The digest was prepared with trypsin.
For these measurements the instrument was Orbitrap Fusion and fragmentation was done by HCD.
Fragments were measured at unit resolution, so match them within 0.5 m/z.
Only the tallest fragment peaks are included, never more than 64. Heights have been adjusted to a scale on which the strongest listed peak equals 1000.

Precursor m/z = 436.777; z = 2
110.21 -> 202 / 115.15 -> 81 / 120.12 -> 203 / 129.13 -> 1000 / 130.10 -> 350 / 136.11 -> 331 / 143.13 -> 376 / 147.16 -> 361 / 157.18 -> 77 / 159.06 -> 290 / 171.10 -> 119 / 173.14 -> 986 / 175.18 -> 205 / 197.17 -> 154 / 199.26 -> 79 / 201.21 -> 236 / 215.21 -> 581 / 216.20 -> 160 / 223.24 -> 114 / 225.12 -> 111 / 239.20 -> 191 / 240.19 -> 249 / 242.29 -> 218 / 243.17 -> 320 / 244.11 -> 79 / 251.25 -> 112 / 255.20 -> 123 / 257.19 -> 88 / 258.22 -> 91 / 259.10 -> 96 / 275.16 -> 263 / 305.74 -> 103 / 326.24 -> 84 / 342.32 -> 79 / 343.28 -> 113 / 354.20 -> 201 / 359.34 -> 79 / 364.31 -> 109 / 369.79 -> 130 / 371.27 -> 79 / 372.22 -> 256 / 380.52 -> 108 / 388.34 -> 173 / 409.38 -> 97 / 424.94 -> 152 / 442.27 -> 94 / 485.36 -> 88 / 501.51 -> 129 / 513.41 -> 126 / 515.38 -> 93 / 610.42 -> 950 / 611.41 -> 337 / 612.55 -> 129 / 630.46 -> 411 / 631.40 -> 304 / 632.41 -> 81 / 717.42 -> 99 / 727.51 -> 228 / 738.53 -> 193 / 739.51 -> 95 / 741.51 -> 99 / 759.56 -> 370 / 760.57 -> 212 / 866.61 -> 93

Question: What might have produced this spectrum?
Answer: LEEIIKK (confident, 99%)

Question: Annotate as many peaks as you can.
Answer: 147.16 (y1), 275.16 (y2), 388.34 (y3), 501.51 (y4), 251.25 (y4++), 630.46 (y5), 759.56 (y6), 243.17 (b2), 372.22 (b3), 485.36 (b4), 129.13 (y1-H2O), 257.19 (y2-H2O), 258.22 (y2-NH3), 741.51 (y6-H2O), 225.12 (b2-H2O), 354.20 (b3-H2O), 215.21 (a2), 760.57 (y6 isotope)

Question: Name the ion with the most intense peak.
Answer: That peak, m/z 129.13, is y1-H2O: the last residue (K), charge 1+ after loss of water.